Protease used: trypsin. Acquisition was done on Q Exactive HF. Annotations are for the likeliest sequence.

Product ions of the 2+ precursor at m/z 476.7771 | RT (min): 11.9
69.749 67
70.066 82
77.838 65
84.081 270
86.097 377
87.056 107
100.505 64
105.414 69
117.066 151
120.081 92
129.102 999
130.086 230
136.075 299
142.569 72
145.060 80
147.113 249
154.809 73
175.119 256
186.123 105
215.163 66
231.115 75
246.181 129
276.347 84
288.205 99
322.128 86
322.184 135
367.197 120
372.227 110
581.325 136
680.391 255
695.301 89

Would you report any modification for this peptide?
No, nothing to report.

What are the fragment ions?
y(1): 147.113
y(3): 367.197
y(5): 581.325
y(6): 680.391
b(2): 145.060
b(4): 372.227
y(1)-H2O: 129.102
y(1)-NH3: 130.086
a(2): 117.066
immonium K-NH3: 84.081
immonium L/I: 86.097
immonium Y: 136.075

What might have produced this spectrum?
SGKVTLGYK 99%